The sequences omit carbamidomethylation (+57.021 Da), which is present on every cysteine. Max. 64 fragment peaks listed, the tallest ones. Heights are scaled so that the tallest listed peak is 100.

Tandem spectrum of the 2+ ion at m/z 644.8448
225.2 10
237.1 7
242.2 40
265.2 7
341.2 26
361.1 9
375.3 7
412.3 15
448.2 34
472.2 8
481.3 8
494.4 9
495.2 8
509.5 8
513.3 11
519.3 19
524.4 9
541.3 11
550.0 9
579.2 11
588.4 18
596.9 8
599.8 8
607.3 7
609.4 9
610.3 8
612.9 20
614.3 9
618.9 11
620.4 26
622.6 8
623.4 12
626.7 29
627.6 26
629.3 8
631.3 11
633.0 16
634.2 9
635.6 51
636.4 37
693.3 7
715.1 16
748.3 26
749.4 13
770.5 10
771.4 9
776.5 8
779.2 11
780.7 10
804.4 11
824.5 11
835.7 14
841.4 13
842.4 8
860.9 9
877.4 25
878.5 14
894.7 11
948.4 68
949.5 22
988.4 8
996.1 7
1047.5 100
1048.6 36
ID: IQVAEQTASWR (confidence 99%)
Mods: none
Calculated monoisotopic mass: 1287.6571 Da
Intensity explained: 58%
Bond coverage: 9 of 10
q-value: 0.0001
Assignments:
ion	m/z
y9	1047.5
y8	948.4
precursor-H2O 2+	635.6
b2	242.2
y9 13C	1048.6
y3	448.2
y6	748.3
y5	620.4
b3	341.2
y7	877.4
y8 13C	949.5
y4	519.3
y10 2+	588.4
b4	412.3
y7 13C	878.5
b8	841.4
y6 13C	749.4
b8-NH3	824.5
a5	513.3
b5	541.3
b2-NH3	225.2
b7	770.5
y2	361.1
b8 13C	842.4

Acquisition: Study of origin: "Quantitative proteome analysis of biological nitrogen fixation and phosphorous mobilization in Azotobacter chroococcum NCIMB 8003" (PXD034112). Sample conditions: organism: Azotobacter chroococcum; strain: NCIMB 8003; material: cells. Digested with trypsin. Fragment spectra were generated by CID and measured on Orbitrap Fusion. The fragment scans are low resolution (about ±0.5 m/z).